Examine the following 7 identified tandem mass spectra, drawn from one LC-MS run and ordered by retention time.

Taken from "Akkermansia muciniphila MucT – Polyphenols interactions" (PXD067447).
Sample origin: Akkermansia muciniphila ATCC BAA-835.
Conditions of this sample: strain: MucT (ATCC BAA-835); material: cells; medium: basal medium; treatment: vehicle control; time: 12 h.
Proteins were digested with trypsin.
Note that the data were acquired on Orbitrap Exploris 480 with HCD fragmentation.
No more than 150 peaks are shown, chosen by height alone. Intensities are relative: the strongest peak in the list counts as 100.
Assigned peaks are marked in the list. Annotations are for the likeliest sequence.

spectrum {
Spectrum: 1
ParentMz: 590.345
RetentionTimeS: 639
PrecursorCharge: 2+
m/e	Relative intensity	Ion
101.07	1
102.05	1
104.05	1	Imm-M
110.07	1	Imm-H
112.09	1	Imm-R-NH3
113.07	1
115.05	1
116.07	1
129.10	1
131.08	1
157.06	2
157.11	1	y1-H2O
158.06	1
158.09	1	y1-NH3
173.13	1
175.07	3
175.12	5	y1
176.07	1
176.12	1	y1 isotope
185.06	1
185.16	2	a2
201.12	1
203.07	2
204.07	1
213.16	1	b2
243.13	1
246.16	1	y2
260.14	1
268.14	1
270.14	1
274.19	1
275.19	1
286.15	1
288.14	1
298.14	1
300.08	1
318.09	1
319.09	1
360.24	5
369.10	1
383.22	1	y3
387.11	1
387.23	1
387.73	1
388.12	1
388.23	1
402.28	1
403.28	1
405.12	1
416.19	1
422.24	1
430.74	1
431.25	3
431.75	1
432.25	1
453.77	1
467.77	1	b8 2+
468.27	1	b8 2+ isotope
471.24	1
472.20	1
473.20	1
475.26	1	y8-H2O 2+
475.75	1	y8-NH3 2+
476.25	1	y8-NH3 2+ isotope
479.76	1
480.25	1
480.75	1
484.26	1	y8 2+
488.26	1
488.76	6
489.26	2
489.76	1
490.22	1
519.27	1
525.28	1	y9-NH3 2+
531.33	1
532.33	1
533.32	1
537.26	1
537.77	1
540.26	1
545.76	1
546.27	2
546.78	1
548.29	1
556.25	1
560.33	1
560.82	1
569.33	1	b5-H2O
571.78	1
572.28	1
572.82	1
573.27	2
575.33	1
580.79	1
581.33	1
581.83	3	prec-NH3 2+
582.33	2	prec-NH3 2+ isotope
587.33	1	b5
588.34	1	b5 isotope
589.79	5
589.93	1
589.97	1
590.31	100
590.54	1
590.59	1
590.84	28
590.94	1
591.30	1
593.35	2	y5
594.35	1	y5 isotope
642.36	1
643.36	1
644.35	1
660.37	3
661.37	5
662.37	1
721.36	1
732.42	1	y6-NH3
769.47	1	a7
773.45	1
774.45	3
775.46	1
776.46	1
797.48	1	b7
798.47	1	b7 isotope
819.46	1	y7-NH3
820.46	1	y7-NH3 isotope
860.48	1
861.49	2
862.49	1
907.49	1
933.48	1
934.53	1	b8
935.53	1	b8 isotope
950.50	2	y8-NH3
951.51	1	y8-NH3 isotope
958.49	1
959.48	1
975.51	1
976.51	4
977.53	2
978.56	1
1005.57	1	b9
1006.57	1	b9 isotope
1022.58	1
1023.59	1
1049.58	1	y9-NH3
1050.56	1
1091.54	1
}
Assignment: LVMSRPLHAR, secure
Modifications: none
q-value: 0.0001
Protein: Uncharacterized protein (Amuc_1136, B2UR77)
Probable second peptide in the scan: SDNSIEEKVR (2+), giving b2 203.07, y2 274.19, y3 402.28, y4 531.33, y5 660.37, y6 773.45, y7 860.48

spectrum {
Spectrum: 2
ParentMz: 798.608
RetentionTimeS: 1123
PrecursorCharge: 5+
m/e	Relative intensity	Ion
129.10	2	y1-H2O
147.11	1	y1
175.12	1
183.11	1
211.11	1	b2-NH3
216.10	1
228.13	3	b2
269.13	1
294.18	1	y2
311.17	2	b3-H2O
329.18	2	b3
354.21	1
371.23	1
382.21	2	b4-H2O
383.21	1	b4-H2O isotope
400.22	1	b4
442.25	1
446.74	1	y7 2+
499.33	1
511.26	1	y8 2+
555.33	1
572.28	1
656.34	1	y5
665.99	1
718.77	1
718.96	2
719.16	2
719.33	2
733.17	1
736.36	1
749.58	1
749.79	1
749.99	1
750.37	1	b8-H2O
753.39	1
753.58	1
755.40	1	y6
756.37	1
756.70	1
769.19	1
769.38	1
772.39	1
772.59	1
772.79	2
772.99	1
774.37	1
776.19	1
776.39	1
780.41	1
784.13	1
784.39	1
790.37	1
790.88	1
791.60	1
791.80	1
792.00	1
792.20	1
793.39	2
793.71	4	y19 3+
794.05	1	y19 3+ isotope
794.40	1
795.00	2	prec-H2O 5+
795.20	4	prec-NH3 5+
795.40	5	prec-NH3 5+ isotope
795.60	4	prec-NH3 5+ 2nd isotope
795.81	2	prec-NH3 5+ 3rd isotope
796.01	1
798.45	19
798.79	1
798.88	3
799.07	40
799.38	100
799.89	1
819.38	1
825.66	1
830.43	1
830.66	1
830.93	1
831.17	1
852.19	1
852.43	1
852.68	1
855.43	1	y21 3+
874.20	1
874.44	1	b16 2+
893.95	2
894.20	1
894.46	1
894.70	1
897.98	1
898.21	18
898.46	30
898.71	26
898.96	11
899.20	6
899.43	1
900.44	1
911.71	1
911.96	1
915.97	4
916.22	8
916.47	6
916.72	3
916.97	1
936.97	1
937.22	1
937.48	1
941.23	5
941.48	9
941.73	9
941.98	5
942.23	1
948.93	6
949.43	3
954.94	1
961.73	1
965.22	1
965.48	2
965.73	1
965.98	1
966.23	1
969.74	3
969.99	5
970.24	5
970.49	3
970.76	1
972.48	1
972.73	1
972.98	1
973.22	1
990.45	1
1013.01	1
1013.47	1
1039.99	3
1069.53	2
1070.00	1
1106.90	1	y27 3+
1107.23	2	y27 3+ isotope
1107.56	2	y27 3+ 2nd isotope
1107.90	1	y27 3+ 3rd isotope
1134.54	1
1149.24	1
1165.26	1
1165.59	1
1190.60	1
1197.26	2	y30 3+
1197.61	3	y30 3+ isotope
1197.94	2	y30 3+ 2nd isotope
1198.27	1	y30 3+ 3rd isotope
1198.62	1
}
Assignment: INTAPSSPWKQSQGKHEQAHRQQITEEHVQAYFK, probable
Modifications: none
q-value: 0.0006
Protein: Uncharacterized phage-associated protein-like protein (Amuc_2017, B2UP56)

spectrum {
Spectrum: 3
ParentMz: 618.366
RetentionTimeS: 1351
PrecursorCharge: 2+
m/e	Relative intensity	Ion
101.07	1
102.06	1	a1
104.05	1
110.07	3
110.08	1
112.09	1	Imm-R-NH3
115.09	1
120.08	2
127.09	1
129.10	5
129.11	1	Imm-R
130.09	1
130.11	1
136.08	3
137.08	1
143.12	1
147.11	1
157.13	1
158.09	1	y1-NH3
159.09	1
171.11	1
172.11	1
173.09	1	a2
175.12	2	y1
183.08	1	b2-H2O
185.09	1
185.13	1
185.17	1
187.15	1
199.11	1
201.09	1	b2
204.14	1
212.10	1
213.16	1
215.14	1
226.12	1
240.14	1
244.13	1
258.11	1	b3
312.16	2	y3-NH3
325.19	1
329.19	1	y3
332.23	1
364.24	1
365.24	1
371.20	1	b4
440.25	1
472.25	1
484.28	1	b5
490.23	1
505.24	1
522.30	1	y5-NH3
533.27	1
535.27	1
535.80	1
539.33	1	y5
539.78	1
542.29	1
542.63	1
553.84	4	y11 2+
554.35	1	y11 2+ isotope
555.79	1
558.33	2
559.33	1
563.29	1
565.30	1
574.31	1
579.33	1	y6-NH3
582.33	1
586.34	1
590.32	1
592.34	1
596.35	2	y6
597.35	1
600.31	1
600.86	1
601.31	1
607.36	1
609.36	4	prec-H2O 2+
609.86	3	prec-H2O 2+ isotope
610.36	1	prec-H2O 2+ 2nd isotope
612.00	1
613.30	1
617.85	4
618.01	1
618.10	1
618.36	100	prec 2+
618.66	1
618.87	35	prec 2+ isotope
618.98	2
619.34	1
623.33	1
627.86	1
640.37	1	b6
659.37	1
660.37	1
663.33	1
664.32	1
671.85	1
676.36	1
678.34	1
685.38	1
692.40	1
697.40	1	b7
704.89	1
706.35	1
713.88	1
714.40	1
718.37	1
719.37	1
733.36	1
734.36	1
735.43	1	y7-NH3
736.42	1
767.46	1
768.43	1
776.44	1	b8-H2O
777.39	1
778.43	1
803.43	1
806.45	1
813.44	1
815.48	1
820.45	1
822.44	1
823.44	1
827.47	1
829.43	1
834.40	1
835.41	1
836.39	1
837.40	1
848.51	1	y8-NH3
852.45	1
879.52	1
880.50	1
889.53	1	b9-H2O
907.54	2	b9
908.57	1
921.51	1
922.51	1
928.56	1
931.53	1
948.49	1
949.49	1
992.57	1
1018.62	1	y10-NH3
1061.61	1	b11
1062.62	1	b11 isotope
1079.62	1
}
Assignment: EAGLLRGPLPGR, secure
Modifications: none
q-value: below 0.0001
Protein: Glycosyl transferase family 8 (Amuc_0753, B2UQ54)

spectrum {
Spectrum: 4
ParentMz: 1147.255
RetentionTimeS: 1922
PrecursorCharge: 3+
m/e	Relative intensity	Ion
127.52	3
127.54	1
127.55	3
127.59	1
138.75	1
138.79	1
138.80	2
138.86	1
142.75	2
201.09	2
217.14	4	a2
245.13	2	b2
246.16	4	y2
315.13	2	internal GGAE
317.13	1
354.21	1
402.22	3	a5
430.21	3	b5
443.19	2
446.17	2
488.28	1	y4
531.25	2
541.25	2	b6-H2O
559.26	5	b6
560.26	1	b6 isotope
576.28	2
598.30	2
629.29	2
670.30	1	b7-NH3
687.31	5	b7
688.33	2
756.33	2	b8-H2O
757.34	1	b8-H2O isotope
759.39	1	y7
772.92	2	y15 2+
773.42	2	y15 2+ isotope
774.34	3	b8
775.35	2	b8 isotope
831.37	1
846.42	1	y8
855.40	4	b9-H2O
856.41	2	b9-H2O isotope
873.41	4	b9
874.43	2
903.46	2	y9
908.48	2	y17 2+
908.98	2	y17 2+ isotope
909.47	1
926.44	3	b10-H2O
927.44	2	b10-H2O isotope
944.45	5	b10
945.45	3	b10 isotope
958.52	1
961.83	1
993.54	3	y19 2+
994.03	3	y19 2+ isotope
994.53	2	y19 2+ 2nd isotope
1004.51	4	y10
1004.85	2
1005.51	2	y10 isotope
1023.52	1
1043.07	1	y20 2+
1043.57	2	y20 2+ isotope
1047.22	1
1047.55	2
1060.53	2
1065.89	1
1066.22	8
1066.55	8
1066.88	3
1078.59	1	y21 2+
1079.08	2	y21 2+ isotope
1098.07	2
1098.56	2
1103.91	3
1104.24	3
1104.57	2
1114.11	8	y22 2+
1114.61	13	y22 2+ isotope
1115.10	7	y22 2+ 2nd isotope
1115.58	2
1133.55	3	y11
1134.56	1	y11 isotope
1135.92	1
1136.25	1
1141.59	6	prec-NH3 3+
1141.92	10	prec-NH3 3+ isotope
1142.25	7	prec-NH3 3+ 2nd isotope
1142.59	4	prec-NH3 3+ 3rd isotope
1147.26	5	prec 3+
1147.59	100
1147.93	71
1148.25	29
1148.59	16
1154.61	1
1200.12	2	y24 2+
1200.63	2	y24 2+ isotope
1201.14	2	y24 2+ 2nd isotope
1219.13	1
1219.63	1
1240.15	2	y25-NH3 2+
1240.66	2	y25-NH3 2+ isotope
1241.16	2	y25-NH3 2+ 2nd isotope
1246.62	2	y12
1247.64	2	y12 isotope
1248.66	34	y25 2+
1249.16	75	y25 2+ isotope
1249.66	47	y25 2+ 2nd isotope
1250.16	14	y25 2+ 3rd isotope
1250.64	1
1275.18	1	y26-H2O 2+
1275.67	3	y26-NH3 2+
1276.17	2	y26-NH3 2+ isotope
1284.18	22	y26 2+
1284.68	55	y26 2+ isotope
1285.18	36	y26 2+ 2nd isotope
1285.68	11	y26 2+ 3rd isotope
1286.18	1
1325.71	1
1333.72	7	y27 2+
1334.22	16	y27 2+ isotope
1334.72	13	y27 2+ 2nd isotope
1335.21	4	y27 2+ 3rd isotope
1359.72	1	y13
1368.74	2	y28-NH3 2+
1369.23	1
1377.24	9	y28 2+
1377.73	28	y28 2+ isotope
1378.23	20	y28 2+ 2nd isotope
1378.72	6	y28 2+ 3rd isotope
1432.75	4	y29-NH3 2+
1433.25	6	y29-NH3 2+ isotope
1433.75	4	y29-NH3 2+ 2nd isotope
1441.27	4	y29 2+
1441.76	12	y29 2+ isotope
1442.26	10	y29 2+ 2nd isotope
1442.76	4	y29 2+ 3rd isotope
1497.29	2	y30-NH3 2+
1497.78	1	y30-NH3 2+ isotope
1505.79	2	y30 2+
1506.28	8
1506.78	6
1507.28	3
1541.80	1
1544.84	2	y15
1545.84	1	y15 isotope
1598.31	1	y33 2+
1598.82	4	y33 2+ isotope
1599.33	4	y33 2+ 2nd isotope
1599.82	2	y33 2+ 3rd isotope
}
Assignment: MLGGAEQSVAPGDAAVAVRDGKILETGSAAELEAR, secure
Modifications: none
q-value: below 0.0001
Protein: Amidohydrolase (Amuc_1688, B2UM62)

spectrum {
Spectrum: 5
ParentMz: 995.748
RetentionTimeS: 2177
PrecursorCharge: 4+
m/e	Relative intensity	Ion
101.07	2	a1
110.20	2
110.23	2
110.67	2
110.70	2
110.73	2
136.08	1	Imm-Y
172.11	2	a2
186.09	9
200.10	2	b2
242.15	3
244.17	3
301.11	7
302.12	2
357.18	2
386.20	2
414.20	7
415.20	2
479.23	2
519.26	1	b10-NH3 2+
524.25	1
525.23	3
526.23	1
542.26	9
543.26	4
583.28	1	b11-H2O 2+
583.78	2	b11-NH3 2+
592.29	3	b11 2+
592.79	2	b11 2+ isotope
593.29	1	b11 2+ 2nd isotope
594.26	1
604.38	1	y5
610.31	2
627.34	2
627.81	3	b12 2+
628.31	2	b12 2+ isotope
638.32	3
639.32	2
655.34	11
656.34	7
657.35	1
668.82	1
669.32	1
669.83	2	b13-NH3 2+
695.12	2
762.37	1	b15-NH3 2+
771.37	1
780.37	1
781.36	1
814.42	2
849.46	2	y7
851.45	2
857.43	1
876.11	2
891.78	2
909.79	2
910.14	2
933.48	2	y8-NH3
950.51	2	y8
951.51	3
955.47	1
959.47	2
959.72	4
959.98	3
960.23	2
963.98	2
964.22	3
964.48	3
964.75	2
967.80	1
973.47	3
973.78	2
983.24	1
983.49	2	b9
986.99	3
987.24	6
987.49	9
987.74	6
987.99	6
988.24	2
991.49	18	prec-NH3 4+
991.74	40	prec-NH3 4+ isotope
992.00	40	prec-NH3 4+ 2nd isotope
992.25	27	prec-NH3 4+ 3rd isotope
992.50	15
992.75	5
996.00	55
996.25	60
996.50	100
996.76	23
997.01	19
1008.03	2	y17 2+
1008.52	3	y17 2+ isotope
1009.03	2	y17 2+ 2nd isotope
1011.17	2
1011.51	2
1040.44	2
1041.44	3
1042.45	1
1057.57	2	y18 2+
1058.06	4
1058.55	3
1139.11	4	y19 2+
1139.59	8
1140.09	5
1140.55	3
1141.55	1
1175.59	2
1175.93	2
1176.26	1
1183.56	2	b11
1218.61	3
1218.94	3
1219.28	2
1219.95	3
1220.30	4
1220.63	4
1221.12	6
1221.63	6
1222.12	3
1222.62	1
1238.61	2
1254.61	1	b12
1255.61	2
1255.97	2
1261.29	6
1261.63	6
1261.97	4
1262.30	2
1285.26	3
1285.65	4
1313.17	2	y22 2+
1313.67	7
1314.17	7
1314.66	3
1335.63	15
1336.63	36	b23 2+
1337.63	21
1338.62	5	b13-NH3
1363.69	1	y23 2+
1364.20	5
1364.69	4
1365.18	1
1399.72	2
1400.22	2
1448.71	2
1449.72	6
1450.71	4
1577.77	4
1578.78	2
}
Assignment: QAQEAVREAAEATGQYYVNHRWLGGMLTNMSTIRK, probable
Modifications: none
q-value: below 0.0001
Protein: Small ribosomal subunit protein uS2 (rpsB, B2UPX6)

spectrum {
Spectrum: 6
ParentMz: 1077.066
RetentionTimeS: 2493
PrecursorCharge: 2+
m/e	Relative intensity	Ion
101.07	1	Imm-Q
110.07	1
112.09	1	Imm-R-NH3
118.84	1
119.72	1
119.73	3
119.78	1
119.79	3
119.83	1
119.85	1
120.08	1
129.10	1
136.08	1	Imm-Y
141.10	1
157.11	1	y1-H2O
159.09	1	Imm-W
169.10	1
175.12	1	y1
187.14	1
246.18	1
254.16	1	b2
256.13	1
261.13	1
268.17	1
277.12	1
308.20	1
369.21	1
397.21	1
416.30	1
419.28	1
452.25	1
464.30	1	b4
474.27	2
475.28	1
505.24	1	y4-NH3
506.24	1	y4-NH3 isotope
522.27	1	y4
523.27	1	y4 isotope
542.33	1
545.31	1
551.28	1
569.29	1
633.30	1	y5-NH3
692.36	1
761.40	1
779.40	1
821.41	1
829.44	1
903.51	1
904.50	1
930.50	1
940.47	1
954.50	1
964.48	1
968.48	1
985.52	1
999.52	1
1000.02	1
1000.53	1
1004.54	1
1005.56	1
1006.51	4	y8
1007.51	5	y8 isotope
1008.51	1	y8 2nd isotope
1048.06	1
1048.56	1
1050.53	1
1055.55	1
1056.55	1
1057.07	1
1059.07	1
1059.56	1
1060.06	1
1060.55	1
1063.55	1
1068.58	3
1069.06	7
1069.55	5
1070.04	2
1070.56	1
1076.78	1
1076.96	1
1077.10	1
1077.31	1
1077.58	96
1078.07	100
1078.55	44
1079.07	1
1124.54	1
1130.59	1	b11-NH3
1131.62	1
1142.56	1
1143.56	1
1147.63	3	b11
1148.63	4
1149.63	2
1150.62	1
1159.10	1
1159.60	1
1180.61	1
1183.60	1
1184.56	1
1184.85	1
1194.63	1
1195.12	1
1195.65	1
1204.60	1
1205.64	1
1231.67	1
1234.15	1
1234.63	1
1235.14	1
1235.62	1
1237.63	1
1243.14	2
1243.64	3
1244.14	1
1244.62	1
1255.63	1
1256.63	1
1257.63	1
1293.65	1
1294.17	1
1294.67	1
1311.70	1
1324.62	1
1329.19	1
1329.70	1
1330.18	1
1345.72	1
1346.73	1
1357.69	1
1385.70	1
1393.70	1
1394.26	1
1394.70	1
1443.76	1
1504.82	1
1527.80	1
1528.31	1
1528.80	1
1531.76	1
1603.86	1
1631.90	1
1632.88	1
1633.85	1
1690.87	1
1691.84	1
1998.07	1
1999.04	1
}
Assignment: RPPIPGLVMADGWLQPYSR, probable
Modifications: none
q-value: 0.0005
Protein: 1,4-alpha-glucan branching enzyme (Amuc_1751, B2UML3)

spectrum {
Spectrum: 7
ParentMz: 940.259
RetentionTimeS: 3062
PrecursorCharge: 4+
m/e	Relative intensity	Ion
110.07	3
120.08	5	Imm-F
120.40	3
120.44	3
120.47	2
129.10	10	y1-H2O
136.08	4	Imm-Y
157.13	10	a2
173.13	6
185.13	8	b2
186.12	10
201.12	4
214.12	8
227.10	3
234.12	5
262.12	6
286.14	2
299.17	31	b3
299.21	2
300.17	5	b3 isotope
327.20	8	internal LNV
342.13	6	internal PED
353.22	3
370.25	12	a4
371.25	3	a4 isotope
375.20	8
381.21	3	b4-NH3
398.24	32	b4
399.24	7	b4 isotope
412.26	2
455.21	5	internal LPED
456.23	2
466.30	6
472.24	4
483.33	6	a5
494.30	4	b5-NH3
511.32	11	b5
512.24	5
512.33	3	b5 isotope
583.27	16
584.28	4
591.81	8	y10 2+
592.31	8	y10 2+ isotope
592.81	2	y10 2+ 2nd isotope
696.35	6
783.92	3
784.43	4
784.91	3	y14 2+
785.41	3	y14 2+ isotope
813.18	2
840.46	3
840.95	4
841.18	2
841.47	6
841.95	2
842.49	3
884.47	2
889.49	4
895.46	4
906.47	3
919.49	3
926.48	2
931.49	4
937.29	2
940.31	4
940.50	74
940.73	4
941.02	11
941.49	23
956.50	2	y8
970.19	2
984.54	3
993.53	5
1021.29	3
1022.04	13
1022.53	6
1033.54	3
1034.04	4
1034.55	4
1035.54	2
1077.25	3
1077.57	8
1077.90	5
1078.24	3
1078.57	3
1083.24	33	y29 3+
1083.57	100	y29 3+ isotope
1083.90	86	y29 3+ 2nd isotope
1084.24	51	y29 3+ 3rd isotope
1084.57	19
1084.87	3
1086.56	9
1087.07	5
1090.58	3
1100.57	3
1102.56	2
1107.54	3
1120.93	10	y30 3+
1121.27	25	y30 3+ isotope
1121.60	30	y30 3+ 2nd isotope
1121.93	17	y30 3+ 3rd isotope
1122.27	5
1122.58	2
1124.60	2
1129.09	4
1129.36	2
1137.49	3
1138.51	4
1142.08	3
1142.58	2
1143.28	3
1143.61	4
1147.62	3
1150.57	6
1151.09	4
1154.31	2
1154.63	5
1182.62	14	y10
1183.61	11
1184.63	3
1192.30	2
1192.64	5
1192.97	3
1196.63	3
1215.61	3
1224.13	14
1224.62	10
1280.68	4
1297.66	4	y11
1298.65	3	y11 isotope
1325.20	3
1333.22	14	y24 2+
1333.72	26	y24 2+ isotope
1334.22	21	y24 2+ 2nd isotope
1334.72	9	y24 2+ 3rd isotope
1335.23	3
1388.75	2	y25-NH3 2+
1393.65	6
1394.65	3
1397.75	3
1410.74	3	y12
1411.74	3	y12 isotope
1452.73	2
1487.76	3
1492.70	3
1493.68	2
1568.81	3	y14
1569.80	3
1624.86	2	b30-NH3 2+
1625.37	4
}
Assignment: ALNVLPEDLQPFQKGLIAEISALDPEDKYGFAKK, probable
Modifications: none
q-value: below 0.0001
Protein: Thioredoxin domain (Amuc_1841, B2UN47)